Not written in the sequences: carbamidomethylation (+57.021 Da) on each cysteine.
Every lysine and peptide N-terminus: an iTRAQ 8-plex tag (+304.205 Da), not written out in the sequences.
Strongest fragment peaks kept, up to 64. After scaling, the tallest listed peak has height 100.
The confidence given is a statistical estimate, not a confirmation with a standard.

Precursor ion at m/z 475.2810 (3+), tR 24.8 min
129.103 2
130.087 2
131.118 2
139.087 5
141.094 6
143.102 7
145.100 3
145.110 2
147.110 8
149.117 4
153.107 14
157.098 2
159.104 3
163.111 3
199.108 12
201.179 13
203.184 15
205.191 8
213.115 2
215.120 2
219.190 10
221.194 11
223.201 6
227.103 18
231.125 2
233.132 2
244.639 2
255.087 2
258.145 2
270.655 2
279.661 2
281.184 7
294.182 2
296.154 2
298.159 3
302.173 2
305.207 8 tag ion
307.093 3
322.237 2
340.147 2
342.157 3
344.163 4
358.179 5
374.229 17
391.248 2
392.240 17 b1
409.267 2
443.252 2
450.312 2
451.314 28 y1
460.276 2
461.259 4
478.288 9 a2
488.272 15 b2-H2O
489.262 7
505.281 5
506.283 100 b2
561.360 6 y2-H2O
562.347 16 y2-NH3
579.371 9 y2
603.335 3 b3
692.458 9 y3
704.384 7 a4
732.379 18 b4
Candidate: SNPELQK (0.99)
Molecular formula: C48[13C]14H106N16[15N]2O19 | Calculated mass: 1422.8292 Da | Backbone bonds with an ion: 6 of 6 | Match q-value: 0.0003 | Observed mass: 1422.821 Da

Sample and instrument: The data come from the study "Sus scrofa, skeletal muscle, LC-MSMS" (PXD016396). Sample origin: Sus scrofa domesticus. Sample details: run type: fraction series; strain: Duroc x Landrace x Large White crossbred; material: longissimus dorsi skeletal muscle; multiplexed diets: control (1.31% lysine), lysine deficiency (0.83% lysine), lysine rescue, pooled reference; fraction: 8. Cleaved with trypsin. Fragmentation by HCD; spectra measured on Orbitrap Fusion.